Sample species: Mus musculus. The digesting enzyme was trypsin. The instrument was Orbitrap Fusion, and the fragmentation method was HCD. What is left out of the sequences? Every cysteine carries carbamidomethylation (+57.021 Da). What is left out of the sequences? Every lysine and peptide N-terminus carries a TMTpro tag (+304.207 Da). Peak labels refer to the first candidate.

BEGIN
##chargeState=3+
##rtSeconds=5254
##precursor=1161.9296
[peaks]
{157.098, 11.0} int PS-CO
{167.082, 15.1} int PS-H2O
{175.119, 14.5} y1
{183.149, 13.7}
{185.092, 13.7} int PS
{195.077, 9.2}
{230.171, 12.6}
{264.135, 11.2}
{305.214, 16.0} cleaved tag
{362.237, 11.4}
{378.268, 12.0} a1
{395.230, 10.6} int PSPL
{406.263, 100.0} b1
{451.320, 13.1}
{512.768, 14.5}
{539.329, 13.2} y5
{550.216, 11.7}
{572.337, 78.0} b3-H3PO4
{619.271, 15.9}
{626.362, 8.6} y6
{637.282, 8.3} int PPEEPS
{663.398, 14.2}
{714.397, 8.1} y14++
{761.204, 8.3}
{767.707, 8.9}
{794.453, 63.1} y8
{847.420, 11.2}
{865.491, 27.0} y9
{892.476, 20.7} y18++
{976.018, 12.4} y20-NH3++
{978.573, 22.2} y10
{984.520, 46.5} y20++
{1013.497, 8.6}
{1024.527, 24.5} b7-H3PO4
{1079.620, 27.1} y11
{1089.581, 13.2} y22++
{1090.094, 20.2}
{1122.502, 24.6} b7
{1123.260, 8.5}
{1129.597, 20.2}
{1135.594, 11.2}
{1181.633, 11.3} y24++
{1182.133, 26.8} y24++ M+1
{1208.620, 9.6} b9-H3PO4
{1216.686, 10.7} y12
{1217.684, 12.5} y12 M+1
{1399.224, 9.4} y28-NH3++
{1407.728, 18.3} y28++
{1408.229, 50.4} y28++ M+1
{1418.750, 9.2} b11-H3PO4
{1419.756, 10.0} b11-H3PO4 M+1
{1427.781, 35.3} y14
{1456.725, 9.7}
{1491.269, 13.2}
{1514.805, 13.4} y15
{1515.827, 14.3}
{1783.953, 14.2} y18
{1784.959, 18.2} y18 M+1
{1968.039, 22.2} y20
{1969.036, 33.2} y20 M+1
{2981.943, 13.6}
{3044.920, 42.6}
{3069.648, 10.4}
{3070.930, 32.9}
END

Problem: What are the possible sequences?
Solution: TPS[Phospho]PPEEPSPLPSPTASPNHTLAPASPAPVR [almost certain, 99%]

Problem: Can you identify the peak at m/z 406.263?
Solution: The peak at m/z 406.263 is the ion b1, which here means the first residue (T), charge 1+.

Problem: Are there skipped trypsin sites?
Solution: It has none.